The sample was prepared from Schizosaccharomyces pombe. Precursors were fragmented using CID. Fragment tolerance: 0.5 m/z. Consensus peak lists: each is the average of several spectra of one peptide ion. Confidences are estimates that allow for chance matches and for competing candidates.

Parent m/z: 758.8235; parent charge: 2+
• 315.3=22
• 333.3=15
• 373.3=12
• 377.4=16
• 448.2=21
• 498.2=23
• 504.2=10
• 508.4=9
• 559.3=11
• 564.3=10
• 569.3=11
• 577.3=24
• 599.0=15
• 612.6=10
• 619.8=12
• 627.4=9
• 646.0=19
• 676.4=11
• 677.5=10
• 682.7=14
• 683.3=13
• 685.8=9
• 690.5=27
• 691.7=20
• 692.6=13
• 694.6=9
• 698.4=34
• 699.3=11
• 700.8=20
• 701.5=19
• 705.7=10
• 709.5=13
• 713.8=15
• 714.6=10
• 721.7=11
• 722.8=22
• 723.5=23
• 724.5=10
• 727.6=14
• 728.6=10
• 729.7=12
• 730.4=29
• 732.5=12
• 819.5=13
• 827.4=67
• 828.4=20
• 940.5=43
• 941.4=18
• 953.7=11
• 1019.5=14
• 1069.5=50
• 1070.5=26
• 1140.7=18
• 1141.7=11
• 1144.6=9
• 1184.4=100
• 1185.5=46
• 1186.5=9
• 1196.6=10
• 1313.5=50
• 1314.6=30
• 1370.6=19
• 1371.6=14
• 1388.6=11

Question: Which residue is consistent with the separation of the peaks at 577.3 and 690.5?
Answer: Measured gap 113.2 versus residue mass 113.1: a match to leucine or isoleucine (L/I).

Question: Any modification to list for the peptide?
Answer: Yes: cyclisation to pyroglutamate on Q1.

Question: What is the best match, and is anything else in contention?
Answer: Q[Gln->pyro-Glu]DRDAEEIEDEGK
Chance of being right: 0.99

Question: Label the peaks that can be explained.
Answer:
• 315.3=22 ?
• 333.3=15 y3+
• 373.3=12 ?
• 377.4=16 ?
• 448.2=21 y4+
• 498.2=23 b4+
• 504.2=10 ?
• 508.4=9 ?
• 559.3=11 y5-H2O+
• 564.3=10 ?
• 569.3=11 b5+
• 577.3=24 y5+
• 599.0=15 ?
• 612.6=10 ?
• 619.8=12 ?
• 627.4=9 ?
• 646.0=19 y11++
• 676.4=11 ?
• 677.5=10 ?
• 682.7=14 ?
• 683.3=13 ?
• 685.8=9 ?
• 690.5=27 y6+
• 691.7=20 ?
• 692.6=13 ?
• 694.6=9 ?
• 698.4=34 b6+
• 699.3=11 b6+ M+1
• 700.8=20 ?
• 701.5=19 ?
• 705.7=10 ?
• 709.5=13 ?
• 713.8=15 ?
• 714.6=10 ?
• 721.7=11 ?
• 722.8=22 ?
• 723.5=23 ?
• 724.5=10 ?
• 727.6=14 ?
• 728.6=10 ?
• 729.7=12 ?
• 730.4=29 ?
• 732.5=12 ?
• 819.5=13 y7+
• 827.4=67 b7+
• 828.4=20 b7+ M+1
• 940.5=43 b8+
• 941.4=18 b8+ M+1
• 953.7=11 ?
• 1019.5=14 y9+
• 1069.5=50 b9+
• 1070.5=26 b9+ M+1
• 1140.7=18 ?
• 1141.7=11 ?
• 1144.6=9 ?
• 1184.4=100 b10+
• 1185.5=46 b10+ M+1
• 1186.5=9 ?
• 1196.6=10 ?
• 1313.5=50 b11+
• 1314.6=30 b11+ M+1
• 1370.6=19 b12+
• 1371.6=14 b12+ M+1
• 1388.6=11 y12-NH3+

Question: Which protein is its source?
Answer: Oxysterol-binding protein homolog C23B6.01c (SPCC23B6.01c, Q9UUA1), residues 6 to 18.